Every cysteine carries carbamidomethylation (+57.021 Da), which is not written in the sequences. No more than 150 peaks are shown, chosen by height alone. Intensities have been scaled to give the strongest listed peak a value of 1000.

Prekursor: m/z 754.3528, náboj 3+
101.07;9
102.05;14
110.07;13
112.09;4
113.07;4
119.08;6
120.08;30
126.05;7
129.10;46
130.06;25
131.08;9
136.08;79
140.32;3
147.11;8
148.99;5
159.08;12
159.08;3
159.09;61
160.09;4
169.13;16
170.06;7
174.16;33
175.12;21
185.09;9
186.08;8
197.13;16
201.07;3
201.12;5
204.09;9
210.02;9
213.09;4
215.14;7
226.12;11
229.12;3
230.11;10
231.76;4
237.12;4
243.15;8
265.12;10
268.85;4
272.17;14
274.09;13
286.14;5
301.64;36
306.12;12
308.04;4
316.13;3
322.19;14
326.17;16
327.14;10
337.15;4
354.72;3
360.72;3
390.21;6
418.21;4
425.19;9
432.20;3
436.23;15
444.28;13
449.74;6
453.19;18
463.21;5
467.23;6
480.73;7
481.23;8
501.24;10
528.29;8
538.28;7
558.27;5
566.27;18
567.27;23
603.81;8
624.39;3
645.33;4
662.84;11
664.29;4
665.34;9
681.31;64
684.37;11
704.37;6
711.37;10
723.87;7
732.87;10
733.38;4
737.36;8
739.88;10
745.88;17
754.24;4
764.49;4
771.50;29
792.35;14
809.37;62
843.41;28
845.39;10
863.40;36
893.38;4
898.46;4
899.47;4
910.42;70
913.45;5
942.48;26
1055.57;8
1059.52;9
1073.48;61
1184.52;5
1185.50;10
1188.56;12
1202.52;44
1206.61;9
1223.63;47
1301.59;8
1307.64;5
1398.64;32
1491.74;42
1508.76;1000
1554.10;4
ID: GTWENKFPVEYTQNMNFR
Confidence: firm
Mods: none; Molecular formula: C102H145N27O30S; Monoisotopic mass: 2260.0371 Da; Precursor mass error: -0.3 ppm; Share of listed intensity explained: 30%; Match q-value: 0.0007; Residues the ladder does not order: G1-T2, W3-F7
Annotated peaks:
101.07 → immonium Q
102.05 → immonium E
112.09 → immonium R-NH3
120.08 → immonium F
131.08 → a(2)
136.08 → immonium Y
159.08 → b(2)
159.09 → immonium W
160.09 → immonium W M+1
175.12 → y(1)
322.19 → y(2)
326.17 → int(PVE)
327.14 → b(3)-H2O
390.21 → int(NKF)
432.20 → b(7)++
436.23 → y(3)
480.73 → b(8)++
481.23 → b(8)++ M+1
558.27 → int(WENK)
567.27 → y(4)
664.29 → y(5)-NH3
681.31 → y(5)
792.35 → y(6)-NH3
809.37 → y(6)
845.39 → b(7)-H2O
863.40 → b(7)
893.38 → y(7)-NH3
910.42 → y(7)
1059.52 → b(9)
1073.48 → y(8)
1184.52 → y(9)-H2O
1185.50 → y(9)-NH3
1188.56 → b(10)
1202.52 → y(9)
1301.59 → y(10)
1398.64 → y(11)

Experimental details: Sample: Xenopus laevis. Conditions of this sample: material: calvaria bone (frontoparietal); time: stage NF60 (metamorphic tadpole). The protease used was trypsin. Source instrument: Q Exactive HF-X. Multiply charged fragments may be listed at their singly charged m/z, since the data were charge-deconvoluted.